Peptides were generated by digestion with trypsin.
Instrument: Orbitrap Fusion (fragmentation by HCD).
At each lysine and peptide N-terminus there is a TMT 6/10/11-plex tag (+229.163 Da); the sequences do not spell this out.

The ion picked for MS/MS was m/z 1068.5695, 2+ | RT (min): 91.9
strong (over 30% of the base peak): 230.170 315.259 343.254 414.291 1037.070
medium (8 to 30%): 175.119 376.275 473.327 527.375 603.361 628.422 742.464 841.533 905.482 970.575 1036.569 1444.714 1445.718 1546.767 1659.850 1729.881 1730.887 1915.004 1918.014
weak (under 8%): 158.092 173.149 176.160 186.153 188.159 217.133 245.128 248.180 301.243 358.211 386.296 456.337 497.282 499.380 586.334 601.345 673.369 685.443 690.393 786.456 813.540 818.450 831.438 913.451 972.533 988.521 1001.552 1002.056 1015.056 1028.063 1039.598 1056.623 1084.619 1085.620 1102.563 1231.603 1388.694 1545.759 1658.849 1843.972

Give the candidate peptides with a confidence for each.
IALTGGVENM(ox)SQSPFIAR
Confidence in the match: almost certain, 99%

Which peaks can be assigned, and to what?
175.119 is y1 | 603.361 is y5 | 690.393 is y6 | 818.450 is y7 | 905.482 is y8 | 343.254 is b1 | 414.291 is b2 | 527.375 is b3 | 628.422 is b4 | 685.443 is b5 | 742.464 is b6 | 841.533 is b7 | 970.575 is b8 | 1084.619 is b9 | 158.092 is y1-NH3 | 586.334 is y5-NH3 | 673.369 is y6-NH3 | 988.521 is y9-CH4SO | 1102.563 is y10-CH4SO | 1231.603 is y11-CH4SO | 1444.714 is y14-CH4SO | 1545.759 is y15-CH4SO | 1658.849 is y16-CH4SO | 1729.881 is y17-CH4SO | 315.259 is a1 | 386.296 is a2 | 499.380 is a3 | 813.540 is a7 | 1056.623 is a9 | 1036.569 is precursor-CH4SO^2 | 358.211 is internal PFI | 230.170 is tag ion | 1085.620 is b9 13C | 1445.718 is y14-CH4SO 13C | 1659.850 is y16-CH4SO 13C | 1730.887 is y17-CH4SO 13C

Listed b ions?
b1, b2, b3, b4, b5, b6, b7, b8 and b9.

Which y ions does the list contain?
y1, y5, y6, y7 and y8.

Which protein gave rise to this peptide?
HL08109p (Acaa, Q9VL70), residues 115 to 132.